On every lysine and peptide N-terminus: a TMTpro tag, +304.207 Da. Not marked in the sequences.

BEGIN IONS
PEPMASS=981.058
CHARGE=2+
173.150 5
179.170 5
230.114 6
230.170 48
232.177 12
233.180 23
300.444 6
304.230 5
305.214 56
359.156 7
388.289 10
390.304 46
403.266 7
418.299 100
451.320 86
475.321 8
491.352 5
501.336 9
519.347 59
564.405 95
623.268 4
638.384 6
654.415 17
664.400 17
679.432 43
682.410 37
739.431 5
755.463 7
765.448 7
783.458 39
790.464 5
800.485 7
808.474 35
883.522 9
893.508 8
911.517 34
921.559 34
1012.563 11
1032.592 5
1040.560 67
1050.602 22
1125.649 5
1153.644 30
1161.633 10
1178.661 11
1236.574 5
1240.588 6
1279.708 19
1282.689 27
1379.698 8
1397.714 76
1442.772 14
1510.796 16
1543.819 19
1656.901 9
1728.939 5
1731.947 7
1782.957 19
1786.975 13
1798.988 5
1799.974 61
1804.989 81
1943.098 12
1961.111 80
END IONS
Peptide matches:
- LTYTQQ(+0.98)LEDLK (almost certain)
Modifications: deamidation on Q6
Molecular formula: C76[13C]14H147N15[15N]4O28
Theoretical neutral mass: 1960.1014 Da
Explained intensity: 76%
Bonds covered: 10 of 10
Protein: Myosin-7 (MYH7, P12883)
Location: 1306-1316
Organism: Homo sapiens
Peak assignments: 418.30 -> b1+; 564.41 -> y2+; 451.32 -> y1+; 1961.11 -> parent+; 1397.71 -> b9+; 1040.56 -> b6+; 519.35 -> b2+; 305.21 -> tag ion; 390.30 -> a1+; 679.43 -> y3+; 783.46 -> b4+; 682.41 -> b3+; 808.47 -> y4+; 911.52 -> b5+; 921.56 -> y5+; 1153.64 -> b7+; 1282.69 -> b8+; 1050.60 -> y6+; 1279.71 -> y8+; 1543.82 -> y10+; 664.40 -> b3-H2O+; 654.42 -> a3+; 1510.80 -> b10+; 1442.77 -> y9+; 1178.66 -> y7+; 1012.56 -> a6+; 1161.63 -> y7-NH3+; 883.52 -> a5+; 501.34 -> b2-H2O+; 1379.70 -> b9-H2O+; 893.51 -> b5-H2O+; 765.45 -> b4-H2O+; 755.46 -> a4+; 359.16 -> int(TQQ(+0.98)); 230.11 -> int(TQ); 1032.59 -> y6-H2O+; 1125.65 -> a7+; 491.35 -> a2+; 790.46 -> y4-H2O+

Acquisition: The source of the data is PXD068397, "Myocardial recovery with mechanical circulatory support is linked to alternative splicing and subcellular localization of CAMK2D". Organism of origin: Homo sapiens. enzyme=trypsin. Note that the instrument was Q Exactive HF-X. Peaks come from MaxQuant's processed lists, in which most multiply charged fragments are given as 1+.